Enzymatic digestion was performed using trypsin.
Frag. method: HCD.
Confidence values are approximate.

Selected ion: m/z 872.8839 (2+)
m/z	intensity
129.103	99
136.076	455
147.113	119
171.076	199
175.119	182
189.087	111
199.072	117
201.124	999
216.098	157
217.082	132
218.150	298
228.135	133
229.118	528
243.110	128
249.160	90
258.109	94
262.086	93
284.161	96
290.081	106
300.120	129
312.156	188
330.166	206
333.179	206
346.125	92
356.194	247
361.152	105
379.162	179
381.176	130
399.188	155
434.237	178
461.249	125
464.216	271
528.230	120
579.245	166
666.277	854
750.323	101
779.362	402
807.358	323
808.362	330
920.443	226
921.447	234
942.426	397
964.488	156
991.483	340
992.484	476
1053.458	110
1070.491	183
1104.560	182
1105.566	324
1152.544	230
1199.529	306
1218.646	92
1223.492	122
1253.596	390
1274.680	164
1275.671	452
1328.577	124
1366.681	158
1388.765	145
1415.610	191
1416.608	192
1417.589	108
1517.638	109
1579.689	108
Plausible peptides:
#1 DLTSEEQYISDMDAK, probability 99%
PTMs: none
Mass error: +1.3 ppm
Matched intensity: 53%
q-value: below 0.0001
Measured neutral mass: 1743.753 Da
Residues the ladder does not order: D1-L2
Fragment assignments:
129.103 y1-H2O
136.076 imm(Y)
147.113 y1
171.076 int(TS-H2O)
189.087 int(TS)
199.072 int(SE-H2O)
201.124 a2
217.082 int(SE)
218.150 y2
229.118 b2
258.109 int(EQ)
312.156 b3-H2O
330.166 b3
333.179 y3
346.125 int(SEE)
381.176 y7-H2O++
399.188 b4-H2O
464.216 y4
528.230 b5-H2O
579.245 y5
666.277 y6
750.323 y13-NH3++
779.362 y7
942.426 y8
1053.458 y9-NH3
1070.491 y9
1199.529 y10
1328.577 y11
1415.610 y12
1416.608 y12 13C
Probably co-isolated: LNQLGLLAIGNSDTSAR, 2+, precursor 871.98. Ions: y1 175.119, b2 228.135, b3 356.194, y4 434.237, y8 807.358, y9 920.443, y10 991.483, y11 1104.560, y13 1274.680